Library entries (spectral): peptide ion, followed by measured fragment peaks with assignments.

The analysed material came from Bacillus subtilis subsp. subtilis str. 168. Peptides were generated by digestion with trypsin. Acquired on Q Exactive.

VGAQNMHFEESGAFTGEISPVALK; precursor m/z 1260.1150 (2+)
110.072	2	imm(H)
120.081	4	imm(F)
129.103	9	a2
130.087	6	y1-17
147.113	15	y1
157.097	2	b2
169.134	11	internal PV-28
185.092	3	internal SP
197.128	12	internal PV
260.197	13	y2
268.166	26	internal PVA
284.161	6	internal SPV
288.118	4	internal TGE
331.234	38	y3
353.256	7	?
355.196	13	internal SPVA
381.250	7	internal PVAL
425.217	2	?
440.283	2	?
453.208	3	b5-17
468.285	6	?
470.232	4	b5
502.212	2	?
508.255	2	?
525.280	3	?
527.357	67	y5
584.248	4	b6-17
601.277	5	b6
614.387	44	y6
693.309	3	?
710.341	13	a7
721.308	5	b7-17
727.469	10	y7
738.335	30	b7
803.850	2	b15(2+)
857.405	4	a8
885.406	24	b8
913.539	14	y9
997.415	4	b9-17
1025.494	2	y19(2+)
1143.494	18	b10
1161.634	4	y11
1230.518	5	b11
1251.613	9	parent-17(2+)
1287.556	3	b12
1289.707	6	y13
1358.572	9	b13
1376.743	9	y14
1505.708	10	?
1506.672	7	?
1589.657	2	b15-17
1634.818	8	y16
1781.893	16	y17
1792.751	8	b17
1792.772	7	?
1905.833	15	b18
1918.931	5	?
1918.947	5	y18
1919.968	7	?
1920.926	2	?
1974.838	5	b19-18
1992.880	7	b19
2502.184	9	?
2519.211	100	parent
Confidence: 99%

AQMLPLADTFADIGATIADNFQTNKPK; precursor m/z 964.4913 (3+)
110.072	5	?
120.081	13	imm(F)
129.103	10	y1-18
136.076	6	?
166.050	4	?
169.134	4	?
175.120	3	?
183.077	16	b2-17
183.150	20	internal LP-28
197.129	4	?
200.103	100	b2
211.144	21	internal LP
213.087	14	?
216.097	3	internal TN
217.137	5	?
228.134	3	?
233.165	4	?
242.150	6	internal IGA
244.166	5	y2
282.183	9	internal PLA
299.173	8	?
326.170	12	?
331.143	59	b3
338.181	8	?
358.212	11	y6(2+)
397.208	14	internal PLAD
408.141	3	?
416.236	3	a4
444.229	5	b4
454.304	10	?
498.255	4	internal PLADT
553.297	3	?
587.350	4	y5
733.872	3	?
791.391	5	?
831.389	14	?
843.477	3	?
967.452	4	?
976.518	8	y8
1072.529	8	?
1091.555	5	y9
1142.509	5	?
1162.576	11	y10
1181.588	6	?
1209.581	6	?
1224.649	3	?
1271.606	3	?
1275.672	5	y11
1376.717	7	y12
1447.761	3	y13
1466.727	16	?
1504.773	18	y14
1618.868	4	?
1712.808	3	?
1732.887	4	y16
1804.941	3	?
1882.917	3	?
1928.965	6	?
2233.101	4	?
2239.116	4	?
2421.125	5	?
2430.252	5	y23-18
2449.243	27	?
2561.283	4	?
Confidence: 99%